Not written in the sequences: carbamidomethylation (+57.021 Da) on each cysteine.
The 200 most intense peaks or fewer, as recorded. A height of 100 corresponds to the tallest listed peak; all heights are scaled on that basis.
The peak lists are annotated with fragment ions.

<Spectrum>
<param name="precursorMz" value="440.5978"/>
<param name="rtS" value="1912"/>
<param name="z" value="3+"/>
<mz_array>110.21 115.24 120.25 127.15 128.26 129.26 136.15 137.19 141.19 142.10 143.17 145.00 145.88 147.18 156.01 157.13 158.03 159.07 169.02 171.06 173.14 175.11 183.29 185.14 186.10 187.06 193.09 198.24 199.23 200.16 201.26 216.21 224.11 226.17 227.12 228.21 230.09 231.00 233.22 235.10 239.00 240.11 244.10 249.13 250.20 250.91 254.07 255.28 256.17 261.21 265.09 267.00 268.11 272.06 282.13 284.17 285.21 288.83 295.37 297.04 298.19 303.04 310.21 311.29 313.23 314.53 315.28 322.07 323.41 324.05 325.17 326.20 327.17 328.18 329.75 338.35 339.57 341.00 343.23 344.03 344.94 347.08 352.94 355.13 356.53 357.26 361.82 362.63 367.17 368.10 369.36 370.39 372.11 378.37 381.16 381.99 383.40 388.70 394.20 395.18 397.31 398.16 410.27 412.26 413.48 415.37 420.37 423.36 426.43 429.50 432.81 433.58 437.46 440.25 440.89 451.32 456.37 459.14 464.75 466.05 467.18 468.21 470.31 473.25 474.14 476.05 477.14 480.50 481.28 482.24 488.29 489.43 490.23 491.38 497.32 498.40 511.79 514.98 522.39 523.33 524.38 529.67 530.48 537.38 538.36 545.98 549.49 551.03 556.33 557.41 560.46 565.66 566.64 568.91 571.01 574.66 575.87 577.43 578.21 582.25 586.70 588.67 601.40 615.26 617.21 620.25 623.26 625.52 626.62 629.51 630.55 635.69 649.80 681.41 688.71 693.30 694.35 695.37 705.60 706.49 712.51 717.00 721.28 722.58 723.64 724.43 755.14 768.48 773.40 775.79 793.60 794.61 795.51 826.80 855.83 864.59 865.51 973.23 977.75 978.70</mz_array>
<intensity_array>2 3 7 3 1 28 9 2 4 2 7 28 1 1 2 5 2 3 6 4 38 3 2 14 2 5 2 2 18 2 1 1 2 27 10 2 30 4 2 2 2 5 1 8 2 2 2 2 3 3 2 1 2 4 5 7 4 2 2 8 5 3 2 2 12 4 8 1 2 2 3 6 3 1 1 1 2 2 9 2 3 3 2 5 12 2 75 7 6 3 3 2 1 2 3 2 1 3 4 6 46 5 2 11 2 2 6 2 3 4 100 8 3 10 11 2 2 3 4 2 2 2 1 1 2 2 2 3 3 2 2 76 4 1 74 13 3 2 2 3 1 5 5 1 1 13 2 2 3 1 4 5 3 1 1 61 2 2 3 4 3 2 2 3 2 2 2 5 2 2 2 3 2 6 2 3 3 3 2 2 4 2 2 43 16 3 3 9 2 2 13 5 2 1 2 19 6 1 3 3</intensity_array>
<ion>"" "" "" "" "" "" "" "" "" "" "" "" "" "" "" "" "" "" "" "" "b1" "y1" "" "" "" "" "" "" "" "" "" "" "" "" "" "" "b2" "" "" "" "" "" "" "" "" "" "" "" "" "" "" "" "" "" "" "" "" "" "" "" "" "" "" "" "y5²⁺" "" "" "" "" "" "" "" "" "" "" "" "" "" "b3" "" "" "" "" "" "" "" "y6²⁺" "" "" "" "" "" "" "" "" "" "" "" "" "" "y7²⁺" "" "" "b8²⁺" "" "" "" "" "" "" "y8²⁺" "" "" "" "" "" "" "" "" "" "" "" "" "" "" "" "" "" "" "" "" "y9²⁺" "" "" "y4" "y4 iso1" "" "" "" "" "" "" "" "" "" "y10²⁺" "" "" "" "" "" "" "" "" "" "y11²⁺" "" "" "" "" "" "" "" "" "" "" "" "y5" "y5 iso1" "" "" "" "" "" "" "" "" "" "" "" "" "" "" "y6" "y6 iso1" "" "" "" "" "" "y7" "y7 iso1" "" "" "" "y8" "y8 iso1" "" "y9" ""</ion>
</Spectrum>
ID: [Carbamyl]-EGLIAAPKPKPR
Conf.: 0.90
Chemical formula: C59H102N18O16
Monoisotopic mass: 1318.7721 Da
Matched intensity: 51%
Backbone bonds with an ion: 9 of 11
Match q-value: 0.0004
Precursor neutral mass: 1318.772 Da
Order not fixed by the main ion series: P9-P11

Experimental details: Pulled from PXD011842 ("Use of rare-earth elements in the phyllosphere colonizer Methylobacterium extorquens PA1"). Sample species: Methylorubrum extorquens PA1. Protein digestion was performed with trypsin. Mass spectrometer: Orbitrap Fusion. Fragmentation method: HCD. Low-resolution MS/MS; allow 0.5 m/z on fragment masses.